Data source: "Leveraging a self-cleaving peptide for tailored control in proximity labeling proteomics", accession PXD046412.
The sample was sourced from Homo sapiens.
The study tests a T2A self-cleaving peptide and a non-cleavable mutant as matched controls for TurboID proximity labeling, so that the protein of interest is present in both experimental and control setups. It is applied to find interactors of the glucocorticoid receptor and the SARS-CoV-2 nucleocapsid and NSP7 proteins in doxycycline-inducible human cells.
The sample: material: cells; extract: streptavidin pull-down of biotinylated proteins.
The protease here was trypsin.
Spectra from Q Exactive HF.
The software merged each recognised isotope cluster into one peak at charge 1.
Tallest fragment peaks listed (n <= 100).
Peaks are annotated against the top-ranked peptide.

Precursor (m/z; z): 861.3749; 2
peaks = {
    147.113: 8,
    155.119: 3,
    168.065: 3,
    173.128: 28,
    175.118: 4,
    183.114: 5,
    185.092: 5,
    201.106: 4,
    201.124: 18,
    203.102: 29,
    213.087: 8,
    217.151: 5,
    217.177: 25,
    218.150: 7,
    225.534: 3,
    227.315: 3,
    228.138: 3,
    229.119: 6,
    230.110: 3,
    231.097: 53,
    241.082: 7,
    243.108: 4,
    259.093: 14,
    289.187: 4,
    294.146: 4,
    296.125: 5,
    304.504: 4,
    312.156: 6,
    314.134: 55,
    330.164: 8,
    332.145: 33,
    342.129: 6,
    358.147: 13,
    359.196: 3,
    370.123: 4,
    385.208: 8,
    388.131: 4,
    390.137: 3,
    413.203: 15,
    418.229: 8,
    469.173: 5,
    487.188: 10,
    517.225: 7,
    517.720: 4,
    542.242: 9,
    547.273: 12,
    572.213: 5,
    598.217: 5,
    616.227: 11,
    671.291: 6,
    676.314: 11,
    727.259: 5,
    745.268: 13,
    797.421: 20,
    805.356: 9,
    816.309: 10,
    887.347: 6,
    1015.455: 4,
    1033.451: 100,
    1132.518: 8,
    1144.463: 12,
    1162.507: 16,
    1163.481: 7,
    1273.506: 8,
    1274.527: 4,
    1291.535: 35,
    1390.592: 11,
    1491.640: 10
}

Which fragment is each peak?
y1 147.11, y2 218.15, y3 289.19, y4 418.23, y5 547.27, y6 676.31, y7 805.36, y9 1033.45, y9^2+ 517.23, y11 1291.54, y12 1390.59, y13 1491.64, b2 231.10, b3 332.15, y2-NH3 201.12, b2-H2O 213.09, b3-H2O 314.13, b4-H2O 413.20, b5-H2O 542.24, b6-H2O 671.29, a2 203.10, int. VE 229.12, int. EE-H2O 241.08, int. EE 259.09, int. ETV-H2O 312.16, int. ETV 330.16, int. EEPM 487.19, int. PMEEE 616.23, int. PMEEEE 745.27

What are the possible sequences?
TETVEEPMEEEEAAK, 0.99

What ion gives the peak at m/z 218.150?
The peak at m/z 218.150 is assigned to y2, which represents the last 2 residues (AK), charge 1+.

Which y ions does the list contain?
y1, y2, y3, y4, y5, y6, y7, y9, y11, y12 and y13.

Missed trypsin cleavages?
No, none.